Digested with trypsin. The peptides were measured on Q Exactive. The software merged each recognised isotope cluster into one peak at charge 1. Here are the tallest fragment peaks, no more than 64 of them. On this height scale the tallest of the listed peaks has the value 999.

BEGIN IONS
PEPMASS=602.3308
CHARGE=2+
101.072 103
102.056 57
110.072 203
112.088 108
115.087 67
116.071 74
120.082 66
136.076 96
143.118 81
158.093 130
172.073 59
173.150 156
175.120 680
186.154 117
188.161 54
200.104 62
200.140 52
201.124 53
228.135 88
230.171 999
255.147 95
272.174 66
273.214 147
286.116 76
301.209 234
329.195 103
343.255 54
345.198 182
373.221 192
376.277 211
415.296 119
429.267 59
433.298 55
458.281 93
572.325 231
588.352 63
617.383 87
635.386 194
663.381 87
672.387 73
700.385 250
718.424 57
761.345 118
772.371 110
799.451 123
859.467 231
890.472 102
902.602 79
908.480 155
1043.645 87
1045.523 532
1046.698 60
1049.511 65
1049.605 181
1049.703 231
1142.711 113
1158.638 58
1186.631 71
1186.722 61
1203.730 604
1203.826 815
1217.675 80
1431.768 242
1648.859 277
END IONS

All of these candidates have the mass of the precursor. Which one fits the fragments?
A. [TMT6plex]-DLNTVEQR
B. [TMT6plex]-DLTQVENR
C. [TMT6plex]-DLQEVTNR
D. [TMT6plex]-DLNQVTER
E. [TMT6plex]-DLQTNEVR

D. b and y ions with a match: 5 for A, 4 for B, 4 for C, 7 for D and 4 for E.

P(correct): 95%
Ion assignments: {"immonium Q": 101.072, "immonium E": 102.056, "immonium R-NH3": 112.088, "y1-NH3+": 158.093, "y1+": 175.120, "whole tag": 230.171, "b1+": 345.198, "b2+": 458.281, "b3+": 572.325, "a4+": 672.387, "b4+": 700.385, "b5+": 799.451, "y7+": 859.467}